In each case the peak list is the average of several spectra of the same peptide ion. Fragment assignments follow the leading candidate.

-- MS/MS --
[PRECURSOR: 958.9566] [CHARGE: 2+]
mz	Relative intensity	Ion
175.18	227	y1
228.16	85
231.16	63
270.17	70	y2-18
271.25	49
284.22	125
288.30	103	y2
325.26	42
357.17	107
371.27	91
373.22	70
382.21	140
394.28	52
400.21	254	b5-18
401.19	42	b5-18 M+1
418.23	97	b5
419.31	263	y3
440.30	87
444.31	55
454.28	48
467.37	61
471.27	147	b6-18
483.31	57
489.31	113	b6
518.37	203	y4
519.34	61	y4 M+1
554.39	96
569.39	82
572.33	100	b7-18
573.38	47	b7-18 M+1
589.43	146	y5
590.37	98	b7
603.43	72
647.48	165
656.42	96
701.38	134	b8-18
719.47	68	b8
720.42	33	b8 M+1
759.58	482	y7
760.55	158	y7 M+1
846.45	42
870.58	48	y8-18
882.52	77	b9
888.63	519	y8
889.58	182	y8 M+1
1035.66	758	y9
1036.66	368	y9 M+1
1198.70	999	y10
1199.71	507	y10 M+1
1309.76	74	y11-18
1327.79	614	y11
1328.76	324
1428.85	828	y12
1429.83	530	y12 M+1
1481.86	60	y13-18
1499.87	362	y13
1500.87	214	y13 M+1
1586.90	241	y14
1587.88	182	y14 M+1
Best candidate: SGDASATEYFELGAVMLR, probability 0.99
Monoisotopic mass: 1915.8986 Da | Bond coverage: 13 of 17 | From protein: Tetratricopeptide repeat domain-containing protein PYG7, chloroplastic (PYG7, C0PEY7) | Position in protein: 184-201 | Order not shown by the fragments: S1-A4, L12-G13

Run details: Sample origin: Zea mays. These are HCD spectra. Fragment masses are of low resolution, good to about 0.5 m/z.